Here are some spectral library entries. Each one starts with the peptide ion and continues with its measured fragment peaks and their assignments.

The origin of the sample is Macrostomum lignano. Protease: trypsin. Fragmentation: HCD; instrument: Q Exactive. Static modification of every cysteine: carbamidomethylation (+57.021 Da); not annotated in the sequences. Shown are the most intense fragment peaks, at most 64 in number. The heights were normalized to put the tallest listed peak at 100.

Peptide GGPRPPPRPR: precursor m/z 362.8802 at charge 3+
112.087 15 R-NH3 immonium
113.071 12
115.050 28 b2
115.087 7
126.055 6
127.087 7 int GP-CO
129.102 7
136.589 4 y2^2+
140.082 12
155.081 5 int GP
157.108 4 y1-H2O
175.119 29 y1
184.605 20 b4^2+
190.624 6
195.113 7 int PP
210.639 9
212.139 13
219.134 6
233.132 82 b5^2+
237.134 24
239.150 5
251.046 14
254.161 19 y2-H2O
255.145 8 y2-NH3
263.166 6 y4^2+
267.660 6
272.171 35 y2
281.658 12 b6^2+
282.156 4
294.156 7
303.179 10 y5-NH3^2+
311.692 29 y5^2+
319.190 54
324.866 7 y8^3+
338.198 33
343.198 4
343.873 6 y9^3+
348.872 6
351.178 6 b4-NH3
351.215 5 int PRP
351.529 4
351.705 11 y6-NH3^2+
357.205 35 prec-NH3^3+
360.219 100 y6^2+
368.203 36 b4
408.234 12 b8^2+
408.744 7
411.246 6 y3-NH3
421.242 4
429.756 20 y7-NH3^2+
465.256 8 b5
465.764 15
478.282 38 y8-NH3^2+
483.303 4
506.793 5 y9-NH3^2+
508.298 38 y4-NH3
525.325 10 y4
535.304 6
563.328 4
605.351 7 y5-NH3
622.377 9 y5
660.394 4
702.404 7 y6-NH3
719.431 4 y6
Estimated probability: 99%

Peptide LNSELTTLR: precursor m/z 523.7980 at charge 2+
102.055 5 E immonium
110.072 19
120.081 17
129.102 17
133.043 8
136.076 30
147.113 6
171.113 6
175.119 44 y1
178.053 24
183.113 34
199.181 23
200.139 6 a2
201.124 5
210.026 17
210.780 24
210.794 100
210.804 22
210.813 15
210.821 8
211.108 31 b2-NH3
215.140 6 int LT
228.135 32 b2
298.140 6 b3-NH3
389.251 10 y3
399.187 10
422.898 5
490.298 56 y4
562.383 5
589.334 7
603.384 63 y5
732.424 26 y6
819.383 13
819.457 85 y7
829.440 6
916.473 7 y8-NH3
932.470 7
933.498 37 y8
Estimated probability: 99%